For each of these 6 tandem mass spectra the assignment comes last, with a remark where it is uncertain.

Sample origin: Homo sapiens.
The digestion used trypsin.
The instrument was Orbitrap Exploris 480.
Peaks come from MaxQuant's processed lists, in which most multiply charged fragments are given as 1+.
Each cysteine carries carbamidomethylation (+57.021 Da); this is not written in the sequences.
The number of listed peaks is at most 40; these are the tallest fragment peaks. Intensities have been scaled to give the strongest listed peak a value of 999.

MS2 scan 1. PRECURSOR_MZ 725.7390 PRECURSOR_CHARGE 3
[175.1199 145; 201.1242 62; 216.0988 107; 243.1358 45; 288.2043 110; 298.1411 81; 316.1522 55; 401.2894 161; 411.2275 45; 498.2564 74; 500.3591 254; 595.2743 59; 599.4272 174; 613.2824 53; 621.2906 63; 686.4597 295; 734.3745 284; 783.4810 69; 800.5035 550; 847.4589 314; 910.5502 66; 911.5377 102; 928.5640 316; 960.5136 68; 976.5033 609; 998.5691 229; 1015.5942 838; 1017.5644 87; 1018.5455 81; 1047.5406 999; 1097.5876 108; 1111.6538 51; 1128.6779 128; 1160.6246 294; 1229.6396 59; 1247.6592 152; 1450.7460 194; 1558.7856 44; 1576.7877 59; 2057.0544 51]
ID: KFESEILEAISQNSVVIIR
Assignment confidence: very high, 99%
Chemical formula: C97H163N25O31
Taxon: Homo sapiens
Stretches of unproven order: K1-E5
Marked peaks:
m/z 1047.5406: b9
m/z 1015.5942: y9
m/z 976.5033: b8
m/z 800.5035: y7
m/z 928.5640: y8
m/z 847.4589: b7
m/z 686.4597: y6
m/z 1160.6246: b10
m/z 734.3745: b6
m/z 500.3591: y4
m/z 998.5691: y9-NH3
m/z 599.4272: y5
m/z 401.2894: y3
m/z 1247.6592: b11
m/z 175.1199: y1
m/z 1128.6779: y10
m/z 288.2043: y2
m/z 216.0988: int. SQ
m/z 911.5377: y8-NH3
m/z 783.4810: y7-NH3
m/z 910.5502: y8-H2O
m/z 621.2906: b5
m/z 201.1242: int. IS
m/z 1576.7877: b14
m/z 1229.6396: b11-H2O
m/z 1111.6538: y10-NH3
m/z 243.1358: int. EI
m/z 1558.7856: b14-H2O

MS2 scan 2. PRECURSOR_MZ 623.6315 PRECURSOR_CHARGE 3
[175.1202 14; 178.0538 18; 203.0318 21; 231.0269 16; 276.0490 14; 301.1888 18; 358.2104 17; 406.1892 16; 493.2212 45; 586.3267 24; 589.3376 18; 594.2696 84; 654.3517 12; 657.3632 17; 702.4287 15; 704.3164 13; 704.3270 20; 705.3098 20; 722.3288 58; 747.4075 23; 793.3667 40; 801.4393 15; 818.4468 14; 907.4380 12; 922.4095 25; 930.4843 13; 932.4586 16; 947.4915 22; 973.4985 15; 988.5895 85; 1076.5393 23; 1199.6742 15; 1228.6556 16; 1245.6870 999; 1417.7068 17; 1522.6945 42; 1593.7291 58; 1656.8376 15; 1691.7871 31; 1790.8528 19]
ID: QKLTAEFEEAQTSACR
Assignment confidence: very high, 99%
Chemical formula: C77H125N23O29S
Taxon: Homo sapiens
Stretches of unproven order: Q1-F7, A14-C15
Marked peaks:
m/z 594.2696: y5
m/z 722.3288: y6
m/z 493.2212: y4
m/z 793.3667: y7
m/z 922.4095: y8
m/z 1076.5393: b9
m/z 947.4915: b8
m/z 406.1892: y3
m/z 818.4468: b7
m/z 175.1202: y1
m/z 704.3164: y6-H2O
m/z 654.3517: b6-NH3

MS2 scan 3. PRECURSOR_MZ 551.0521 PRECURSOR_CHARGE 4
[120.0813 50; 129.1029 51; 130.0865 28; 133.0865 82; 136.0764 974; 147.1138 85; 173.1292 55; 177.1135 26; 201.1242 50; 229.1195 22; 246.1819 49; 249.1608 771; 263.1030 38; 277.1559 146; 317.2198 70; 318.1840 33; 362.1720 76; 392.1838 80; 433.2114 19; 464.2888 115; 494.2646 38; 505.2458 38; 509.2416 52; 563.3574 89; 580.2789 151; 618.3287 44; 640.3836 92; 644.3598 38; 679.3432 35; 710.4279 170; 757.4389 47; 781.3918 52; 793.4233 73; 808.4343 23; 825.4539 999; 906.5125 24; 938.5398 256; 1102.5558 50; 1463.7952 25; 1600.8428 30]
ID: LSSSIIHEIDSILGNKPYSK
Assignment confidence: high, 90%
Chemical formula: C98H161N25O32
Taxon: Homo sapiens
Stretches of unproven order: L1-S2, S3-I6, E8-I12, G14-K16, P17-S19
Marked peaks:
m/z 136.0764: immonium Y
m/z 147.1138: y1
m/z 793.4233: y7
m/z 173.1292: a2
m/z 129.1029: y1-H2O
m/z 201.1242: b2
m/z 494.2646: y4
m/z 1600.8428: y14
m/z 130.0865: y1-NH3
m/z 1463.7952: y13
m/z 906.5125: y8

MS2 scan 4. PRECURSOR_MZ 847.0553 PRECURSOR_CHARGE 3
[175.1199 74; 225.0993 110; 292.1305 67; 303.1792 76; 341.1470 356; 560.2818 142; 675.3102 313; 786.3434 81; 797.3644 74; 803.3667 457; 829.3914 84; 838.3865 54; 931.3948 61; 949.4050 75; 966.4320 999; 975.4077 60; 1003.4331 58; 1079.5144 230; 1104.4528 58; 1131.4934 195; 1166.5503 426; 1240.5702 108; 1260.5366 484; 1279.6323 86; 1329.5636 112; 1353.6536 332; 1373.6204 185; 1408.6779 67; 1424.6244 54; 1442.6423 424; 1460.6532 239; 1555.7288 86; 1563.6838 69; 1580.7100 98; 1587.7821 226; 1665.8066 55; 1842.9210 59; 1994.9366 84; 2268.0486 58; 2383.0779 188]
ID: GVDCLSSHFQELSIYQDQEQR
Assignment confidence: very high, 99%
Chemical formula: C107H163N31O39S
Taxon: Homo sapiens
Stretches of unproven order: G1-V2, C4-L5, S6-F9, Q18-E19
Marked peaks:
m/z 966.4320: y7
m/z 1260.5366: b11
m/z 803.3667: y6
m/z 1166.5503: y9
m/z 1442.6423: b13-H2O
m/z 675.3102: y5
m/z 1460.6532: b13
m/z 1079.5144: y8
m/z 1131.4934: b10
m/z 2383.0779: y19
m/z 1373.6204: b12
m/z 560.2818: y4
m/z 225.0993: int. SH
m/z 1279.6323: y10
m/z 1555.7288: b14-H2O
m/z 1994.9366: y16
m/z 786.3434: y6-NH3
m/z 303.1792: y2
m/z 949.4050: y7-NH3
m/z 175.1199: y1
m/z 292.1305: int. YQ
m/z 1408.6779: y11
m/z 1003.4331: b9
m/z 2268.0486: y18
m/z 1665.8066: y13-H2O

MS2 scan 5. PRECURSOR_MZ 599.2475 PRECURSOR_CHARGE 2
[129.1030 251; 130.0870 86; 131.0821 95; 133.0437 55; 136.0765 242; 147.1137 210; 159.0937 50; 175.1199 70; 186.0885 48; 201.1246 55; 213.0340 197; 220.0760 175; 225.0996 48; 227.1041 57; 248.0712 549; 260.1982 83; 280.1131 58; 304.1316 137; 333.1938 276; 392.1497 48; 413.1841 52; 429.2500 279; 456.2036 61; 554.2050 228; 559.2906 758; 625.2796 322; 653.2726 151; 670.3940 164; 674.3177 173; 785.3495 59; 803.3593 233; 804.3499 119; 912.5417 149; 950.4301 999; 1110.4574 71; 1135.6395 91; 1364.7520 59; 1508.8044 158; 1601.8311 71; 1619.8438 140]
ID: SCFEDPEWK
Assignment confidence: very high, 99%
Chemical formula: C53H72N12O18S
Taxon: Homo sapiens
Stretches of unproven order: P6-E7
Marked peaks:
m/z 950.4301: y7
m/z 559.2906: y4
m/z 248.0712: b2
m/z 333.1938: y2
m/z 129.1030: y1-H2O
m/z 803.3593: y6
m/z 147.1137: y1
m/z 220.0760: a2
m/z 674.3177: y5
m/z 130.0870: y1-NH3
m/z 1110.4574: y8
m/z 785.3495: y6-H2O
m/z 227.1041: int. PE
m/z 133.0437: immonium C(cam)
m/z 413.1841: int. PEW
m/z 159.0937: immonium W
m/z 392.1497: int. FED

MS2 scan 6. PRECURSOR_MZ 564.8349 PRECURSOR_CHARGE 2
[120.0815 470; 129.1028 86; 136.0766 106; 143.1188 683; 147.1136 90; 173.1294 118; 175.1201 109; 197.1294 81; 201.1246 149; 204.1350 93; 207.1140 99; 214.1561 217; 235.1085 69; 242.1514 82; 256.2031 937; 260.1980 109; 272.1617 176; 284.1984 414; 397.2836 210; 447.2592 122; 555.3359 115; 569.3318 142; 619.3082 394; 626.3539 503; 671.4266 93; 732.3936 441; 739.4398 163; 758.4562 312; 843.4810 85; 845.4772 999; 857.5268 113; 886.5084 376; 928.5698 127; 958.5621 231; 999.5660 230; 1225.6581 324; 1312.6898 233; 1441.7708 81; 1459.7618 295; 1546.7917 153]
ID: IIGIDLNKDK
Assignment confidence: moderate, 70%
Runners-up: IGIIDLNKDK [very low, 15%]
Two adjacent residues could be the other way round.
Marked peaks under the best match:
m/z 845.4772: y7
m/z 256.2031: a3
m/z 732.3936: y6
m/z 284.1984: b3
m/z 397.2836: b4
m/z 739.4398: b7
m/z 147.1136: y1
m/z 129.1028: y1-H2O